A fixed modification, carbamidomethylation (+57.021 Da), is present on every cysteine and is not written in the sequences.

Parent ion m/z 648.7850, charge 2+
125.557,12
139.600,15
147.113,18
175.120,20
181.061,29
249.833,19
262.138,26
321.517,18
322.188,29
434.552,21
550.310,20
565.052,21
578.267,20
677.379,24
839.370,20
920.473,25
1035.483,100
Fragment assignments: 175.120 [y1 +R]; 322.188 [y2 +F]; 677.379 [y5 +QNI]; 920.473 [y7 +NE]; 1035.483 [y8 +D]
Likeliest peptide: NM[+15.9949]DNEQNIFR (confidence 99%)
Modified residues: oxidation on M2; Molecular formula: C52H81N17O20S; Precursor error: -0.8 ppm; Intensity explained: 45%; Measured neutral mass: 1295.555 Da

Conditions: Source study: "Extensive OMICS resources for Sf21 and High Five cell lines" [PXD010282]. Species listed for the study: Spodoptera frugiperda and Trichoplusia ni. Sample details: strain: High Five; material: cells; extract: tryptic peptides, high pH reversed-phase prefractionated; method: MaxQuant Andromeda peak list, HCD FTMS. Peptides were generated by digestion with trypsin. Multiply charged fragments may be listed at their singly charged m/z, since the data were charge-deconvoluted.